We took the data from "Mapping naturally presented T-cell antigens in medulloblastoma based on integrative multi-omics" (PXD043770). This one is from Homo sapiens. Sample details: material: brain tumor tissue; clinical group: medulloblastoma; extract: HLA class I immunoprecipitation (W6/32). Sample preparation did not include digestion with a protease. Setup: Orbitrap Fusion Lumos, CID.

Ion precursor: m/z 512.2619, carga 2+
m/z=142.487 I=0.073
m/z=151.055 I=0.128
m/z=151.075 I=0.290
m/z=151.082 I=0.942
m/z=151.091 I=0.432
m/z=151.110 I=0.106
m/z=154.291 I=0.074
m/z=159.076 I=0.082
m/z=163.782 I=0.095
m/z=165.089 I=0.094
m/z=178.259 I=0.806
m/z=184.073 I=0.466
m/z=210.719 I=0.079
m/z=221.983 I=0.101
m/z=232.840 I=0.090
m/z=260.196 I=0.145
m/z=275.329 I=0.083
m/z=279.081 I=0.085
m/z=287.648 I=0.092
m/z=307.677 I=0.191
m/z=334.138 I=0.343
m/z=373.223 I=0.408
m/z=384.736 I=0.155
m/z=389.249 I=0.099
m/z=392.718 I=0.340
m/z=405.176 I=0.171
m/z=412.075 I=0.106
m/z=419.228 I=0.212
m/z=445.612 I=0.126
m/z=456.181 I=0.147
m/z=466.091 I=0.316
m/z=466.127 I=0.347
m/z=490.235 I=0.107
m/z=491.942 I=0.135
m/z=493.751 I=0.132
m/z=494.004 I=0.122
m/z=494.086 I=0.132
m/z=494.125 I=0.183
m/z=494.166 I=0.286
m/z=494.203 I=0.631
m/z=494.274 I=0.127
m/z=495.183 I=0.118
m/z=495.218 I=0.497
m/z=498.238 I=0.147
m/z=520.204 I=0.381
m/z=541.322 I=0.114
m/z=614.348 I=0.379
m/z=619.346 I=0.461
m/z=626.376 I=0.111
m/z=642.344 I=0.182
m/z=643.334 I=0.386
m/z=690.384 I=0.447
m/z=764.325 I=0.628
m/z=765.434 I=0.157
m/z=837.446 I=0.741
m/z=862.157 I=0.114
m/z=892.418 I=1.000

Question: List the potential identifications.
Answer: GEFADPFKL
Confidence: very high

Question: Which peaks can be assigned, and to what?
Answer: 159.076 (a2), 260.196 (y2), 334.138 (b3), 373.223 (PFK internal), 405.176 (b4), 419.228 (y7^2+), 520.204 (b5), 619.346 (y5), 690.384 (y6), 764.325 (b7), 837.446 (y7), 892.418 (b8)

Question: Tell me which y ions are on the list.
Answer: y2, y5, y6 and y7.

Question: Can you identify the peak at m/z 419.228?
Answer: The peak at m/z 419.228 comes from y7^2+, that is, the last 7 residues (FADPFKL), charge 2+.

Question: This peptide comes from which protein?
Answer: Nuclear pore complex protein Nup155 (NUP155, O75694), residues 1190 to 1198.